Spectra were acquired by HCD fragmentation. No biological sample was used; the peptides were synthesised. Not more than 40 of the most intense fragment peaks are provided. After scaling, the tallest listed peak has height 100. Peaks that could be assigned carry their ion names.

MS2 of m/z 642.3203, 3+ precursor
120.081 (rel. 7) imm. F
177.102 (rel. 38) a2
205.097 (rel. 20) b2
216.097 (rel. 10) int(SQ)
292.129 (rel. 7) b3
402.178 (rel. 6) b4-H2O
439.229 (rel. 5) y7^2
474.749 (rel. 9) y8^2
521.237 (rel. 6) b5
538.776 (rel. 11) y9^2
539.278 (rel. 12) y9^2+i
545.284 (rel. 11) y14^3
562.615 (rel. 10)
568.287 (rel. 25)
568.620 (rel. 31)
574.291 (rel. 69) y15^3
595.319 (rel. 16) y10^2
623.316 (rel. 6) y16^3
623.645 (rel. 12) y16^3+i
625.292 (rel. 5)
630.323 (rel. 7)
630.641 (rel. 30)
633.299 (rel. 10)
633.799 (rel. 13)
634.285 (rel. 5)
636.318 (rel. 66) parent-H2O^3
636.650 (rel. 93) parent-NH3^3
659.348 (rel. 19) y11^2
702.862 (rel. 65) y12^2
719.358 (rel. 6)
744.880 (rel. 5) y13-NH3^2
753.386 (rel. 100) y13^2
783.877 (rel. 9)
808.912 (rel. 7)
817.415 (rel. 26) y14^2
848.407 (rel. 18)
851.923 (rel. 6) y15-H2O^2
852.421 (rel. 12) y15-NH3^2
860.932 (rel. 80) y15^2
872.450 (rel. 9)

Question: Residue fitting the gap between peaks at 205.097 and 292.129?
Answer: The gap equals 87.032 and corresponds to serine (S), which has a residue mass of 87.032.

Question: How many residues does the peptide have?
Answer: Number of residues: 17.

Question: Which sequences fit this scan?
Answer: GFSQTSQLQAHQRGHSR (confidence 0.99)